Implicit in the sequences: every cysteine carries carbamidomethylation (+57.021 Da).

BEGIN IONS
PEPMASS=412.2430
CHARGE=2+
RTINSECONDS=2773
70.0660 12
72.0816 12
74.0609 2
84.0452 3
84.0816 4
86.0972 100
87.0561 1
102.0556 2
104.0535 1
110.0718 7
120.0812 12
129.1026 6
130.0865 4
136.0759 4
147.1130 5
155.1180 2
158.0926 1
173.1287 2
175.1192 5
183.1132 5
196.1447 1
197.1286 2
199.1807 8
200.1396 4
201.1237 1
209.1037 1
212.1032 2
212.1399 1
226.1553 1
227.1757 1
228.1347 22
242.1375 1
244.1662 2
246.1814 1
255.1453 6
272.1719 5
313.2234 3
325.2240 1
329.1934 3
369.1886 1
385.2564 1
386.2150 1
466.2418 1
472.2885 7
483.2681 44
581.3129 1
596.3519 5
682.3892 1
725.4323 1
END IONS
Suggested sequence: GGLLPNPR
Match probability: 99%
Other candidates: none in contention
Mods: none
Calculated mass: 822.4712 Da
Precursor error: +0.3 ppm
Intensity explained: 69%
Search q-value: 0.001
Ions assigned: 70.0660 [imm(P)]; 86.0972 [imm(L/I)]; 87.0561 [a2]; 158.0926 [y1-17]; 175.1192 [y1]; 199.1807 [int(LL-28)]; 200.1396 [a3]; 212.1032 [int(PN)]; 227.1757 [int(LL)]; 228.1347 [b3]; 242.1375 [y4^2+]; 255.1453 [y2-17]; 272.1719 [y2]; 369.1886 [y3-17]; 386.2150 [y3]; 466.2418 [y4-17]; 483.2681 [y4]; 596.3519 [y5]

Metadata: Digest: trypsin. Instrument: Q Exactive.